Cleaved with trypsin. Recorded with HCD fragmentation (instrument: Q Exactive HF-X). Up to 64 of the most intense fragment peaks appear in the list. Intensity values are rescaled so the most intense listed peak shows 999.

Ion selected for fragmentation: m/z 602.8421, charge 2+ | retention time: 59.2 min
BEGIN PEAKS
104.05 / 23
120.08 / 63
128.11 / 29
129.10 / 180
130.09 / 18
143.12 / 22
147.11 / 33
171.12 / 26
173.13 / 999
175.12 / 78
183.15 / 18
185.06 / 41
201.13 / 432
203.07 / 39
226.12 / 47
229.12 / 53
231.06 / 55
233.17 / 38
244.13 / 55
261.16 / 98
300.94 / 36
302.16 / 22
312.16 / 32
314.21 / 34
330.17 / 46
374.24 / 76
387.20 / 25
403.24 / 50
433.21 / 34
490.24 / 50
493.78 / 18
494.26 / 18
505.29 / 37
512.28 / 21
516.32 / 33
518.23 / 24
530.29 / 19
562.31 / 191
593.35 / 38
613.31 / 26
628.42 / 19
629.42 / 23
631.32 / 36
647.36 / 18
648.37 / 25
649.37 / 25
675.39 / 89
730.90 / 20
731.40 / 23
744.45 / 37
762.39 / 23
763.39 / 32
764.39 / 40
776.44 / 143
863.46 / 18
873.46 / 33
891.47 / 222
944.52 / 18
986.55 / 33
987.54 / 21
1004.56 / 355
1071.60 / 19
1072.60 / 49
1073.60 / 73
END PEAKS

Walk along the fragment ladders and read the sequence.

The precursor ion at m/z 602.8421 carries charge 2+, so its neutral mass is 1203.670 Da.

y ladder as read from the C-terminus, with water plus a proton (19.018) as the base:
y1 147.11: +128.09 = K
y2 261.16: +114.05 = N
y3 374.24: +113.08 = L/I
y4 505.29: +131.05 = M
y5 562.31: +57.02 = G
y6 675.39: +113.08 = L/I
y7 776.44: +101.05 = T
y8 891.47: +115.03 = D
y9 1004.56: +113.09 = L/I
Spacing between the final y ion and MH+: 200.12 = a gap (could be L/I + S, or T + V, in either order)

b series | from N-terminus | start H+ (1.007):
b2 201.13: +200.12 = a gap (could be L/I + S, or T + V, in either order)
b3 314.21: +113.08 = L/I
b5 530.29: +216.08 = a gap (could be C + L/I, or D + T, or E + S, in either order)
b? 944.52: +414.23 = a stretch that the mass alone does not identify
End of the b ladder to MH+ - H2O: 242.15 = a gap (could be E + L/I, or K + N, in either order)

Reading, N- to C-terminus: (200.12 Da)LDTLGMLNK (unresolved stretches are given as masses). Each L may be isoleucine.

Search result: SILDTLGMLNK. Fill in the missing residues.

200.12 Da is SI, whose residues add up to 200.116.
Whole peptide: calculated 1203.653 Da, measured 1203.670.

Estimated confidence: 99%
Assignments: a(2) at 173.13, b(2) at 201.13, y(9) at 1004.56, y(8) at 891.47, y(5) at 562.31, y(1)-H2O at 129.10, y(7) at 776.44, y(2) at 261.16, y(6) at 675.39, y(3) at 374.24, y(2)-NH3 at 244.13, internal LD at 229.12, internal LDT at 330.17, y(4) at 505.29, b(3) at 314.21, y(9)-H2O at 986.55, y(1) at 147.11, y(8)-H2O at 873.46, internal LDT-H2O at 312.16, internal LG at 171.12, immonium M at 104.05, internal LGM at 302.16, internal LG-CO at 143.12, y(9)-NH3 at 987.54, b(5)-H2O at 512.28, b(5) at 530.29, y(9)-H2O++ at 493.78, b(9) at 944.52, y(1)-NH3 at 130.09, y(9)-NH3++ at 494.26
Apparently also in the isolation window: DDLGSDKPIVDMILDR (3+, m/z 601.31): y(1) at 175.12, b(2) at 231.06, y(3) at 403.24, y(4) at 516.32, y(5) at 647.36, y(6) at 762.39, y(9) at 1071.60